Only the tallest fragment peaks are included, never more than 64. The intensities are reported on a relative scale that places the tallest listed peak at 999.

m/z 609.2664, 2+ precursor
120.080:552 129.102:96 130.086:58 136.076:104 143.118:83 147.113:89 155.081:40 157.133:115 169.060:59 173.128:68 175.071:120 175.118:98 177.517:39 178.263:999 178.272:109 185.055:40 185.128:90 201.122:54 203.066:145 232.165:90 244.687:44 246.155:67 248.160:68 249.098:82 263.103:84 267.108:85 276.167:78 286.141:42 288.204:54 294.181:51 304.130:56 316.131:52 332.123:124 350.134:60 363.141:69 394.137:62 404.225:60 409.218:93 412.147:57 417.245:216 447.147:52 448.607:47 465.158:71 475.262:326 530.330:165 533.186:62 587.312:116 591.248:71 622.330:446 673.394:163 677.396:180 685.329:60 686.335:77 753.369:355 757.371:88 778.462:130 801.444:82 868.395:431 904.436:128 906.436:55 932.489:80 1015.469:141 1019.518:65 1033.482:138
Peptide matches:
  DSFDMFAQTR, 99%
Mods: none
Formula: C52H76N14O18S
Theoretical neutral mass: 1216.5183 Da
Precursor mass error: -0.0 ppm
Backbone bonds with an ion: 8 of 9
Observed mass: 1216.518 Da
Peaks accounted for:
  175.118 y1
  276.167 y2
  404.225 y3
  475.262 y4
  622.330 y5
  753.369 y6
  868.395 y7
  1015.469 y8
  203.066 b2
  350.134 b3
  465.158 b4
  185.055 b2-H2O
  332.123 b3-H2O
  447.147 b4-H2O
  175.071 a2
  120.080 imm F

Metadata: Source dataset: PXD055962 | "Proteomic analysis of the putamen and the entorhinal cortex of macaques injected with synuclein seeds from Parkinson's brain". Sample details: organism: Papio (baboon). Digestion was done with trypsin. Instrument = Orbitrap Fusion Lumos; fragmentation = HCD.